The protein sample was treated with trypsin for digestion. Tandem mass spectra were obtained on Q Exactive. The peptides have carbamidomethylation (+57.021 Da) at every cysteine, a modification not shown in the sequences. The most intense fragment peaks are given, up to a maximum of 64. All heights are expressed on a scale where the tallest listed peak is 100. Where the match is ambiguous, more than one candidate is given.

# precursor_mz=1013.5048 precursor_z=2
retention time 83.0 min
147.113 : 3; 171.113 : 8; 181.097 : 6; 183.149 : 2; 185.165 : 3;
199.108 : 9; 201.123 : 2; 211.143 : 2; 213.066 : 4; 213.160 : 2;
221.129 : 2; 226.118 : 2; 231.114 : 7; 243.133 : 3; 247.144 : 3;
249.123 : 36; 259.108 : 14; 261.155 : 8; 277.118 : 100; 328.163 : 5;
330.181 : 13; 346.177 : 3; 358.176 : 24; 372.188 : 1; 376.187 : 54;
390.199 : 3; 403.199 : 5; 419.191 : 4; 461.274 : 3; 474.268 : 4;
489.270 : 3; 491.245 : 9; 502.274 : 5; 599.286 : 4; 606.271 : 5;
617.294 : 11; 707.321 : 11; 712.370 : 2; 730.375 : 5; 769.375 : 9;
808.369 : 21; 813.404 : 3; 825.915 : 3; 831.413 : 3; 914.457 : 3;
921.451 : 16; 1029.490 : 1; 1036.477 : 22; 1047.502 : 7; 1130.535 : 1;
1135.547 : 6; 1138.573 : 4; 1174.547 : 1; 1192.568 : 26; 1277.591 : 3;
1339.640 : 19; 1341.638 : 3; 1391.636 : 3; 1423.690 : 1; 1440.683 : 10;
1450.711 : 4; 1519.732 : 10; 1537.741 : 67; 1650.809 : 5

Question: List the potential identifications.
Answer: EFVLPTFGVDITTDTENK
How sure: 0.99

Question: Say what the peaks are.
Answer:
y1 147.11
PT-CO internal 171.11
PT-H2O internal 181.10
LP-CO internal 183.15
VL-CO internal 185.17
PT internal 199.11
LP internal 211.14
VL internal 213.16
FV internal 247.14
a2 249.12
b2-H2O 259.11
y2 261.16
b2 277.12
PTF-H2O internal 328.16
PTF internal 346.18
b3-H2O 358.18
y3-H2O 372.19
b3 376.19
y3 390.20
PTFG internal 403.20
FGVD internal 419.19
a4 461.27
b4 489.27
y4 491.25
y5 606.27
PTFGVD internal 617.29
y6 707.32
y14^2 769.38
y7 808.37
y15^2 825.92
y8 921.45
y9 1036.48
y10 1135.55
y11 1192.57
y12 1339.64
y13 1440.68
y14-H2O 1519.73
y14 1537.74
y15 1650.81

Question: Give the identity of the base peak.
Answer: What appears at m/z 277.118 is b2, namely the first 2 residues (EF), charge 1+.

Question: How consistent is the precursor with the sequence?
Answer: The deviation from the calculated m/z of 1013.5044 is +0.4 ppm.

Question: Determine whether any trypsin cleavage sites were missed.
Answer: No.